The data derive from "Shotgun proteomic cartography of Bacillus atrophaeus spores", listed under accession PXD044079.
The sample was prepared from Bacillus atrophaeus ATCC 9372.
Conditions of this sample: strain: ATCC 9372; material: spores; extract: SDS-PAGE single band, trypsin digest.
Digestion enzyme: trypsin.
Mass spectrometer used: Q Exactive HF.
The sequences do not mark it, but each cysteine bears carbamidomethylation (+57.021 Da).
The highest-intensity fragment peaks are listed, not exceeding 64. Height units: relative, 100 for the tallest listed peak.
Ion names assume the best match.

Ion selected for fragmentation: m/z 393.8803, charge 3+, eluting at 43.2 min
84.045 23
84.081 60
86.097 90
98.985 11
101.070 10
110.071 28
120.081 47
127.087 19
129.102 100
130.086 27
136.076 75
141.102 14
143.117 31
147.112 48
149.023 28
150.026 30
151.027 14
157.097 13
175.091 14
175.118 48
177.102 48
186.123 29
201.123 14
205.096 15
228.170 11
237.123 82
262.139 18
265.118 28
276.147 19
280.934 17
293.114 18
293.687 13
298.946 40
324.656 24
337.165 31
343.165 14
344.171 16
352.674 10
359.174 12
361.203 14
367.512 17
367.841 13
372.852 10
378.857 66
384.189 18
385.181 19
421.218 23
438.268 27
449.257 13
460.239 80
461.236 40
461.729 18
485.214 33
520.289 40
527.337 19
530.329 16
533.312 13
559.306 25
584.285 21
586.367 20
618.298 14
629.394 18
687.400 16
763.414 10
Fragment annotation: 147.112 -> y1 +K, 262.139 -> y2 +D, 460.239 -> y4 +PT, 559.306 -> y5 +V, 687.400 -> y6 +K, 265.118 -> b2 +TY, 129.102 -> y1-18, 130.086 -> y1-17, 449.257 -> y8-18^2, 237.123 -> a2, 84.045 -> E-18 immonium, 84.081 -> K-17 immonium, 136.076 -> Y immonium
Possible identities:
#1 TYEVKVPTDK (confidence 0.99)
Calculated monoisotopic mass: 1178.6183 Da
Mass error: +0.6 ppm
Share of listed intensity explained: 33%
Backbone bonds with an ion: 6 of 9
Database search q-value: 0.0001
Protein: Iron hydroxamate-binding lipoprotein (BATR1942_19455, A0ABM5M3R6)
Protein's organism: Bacillus atrophaeus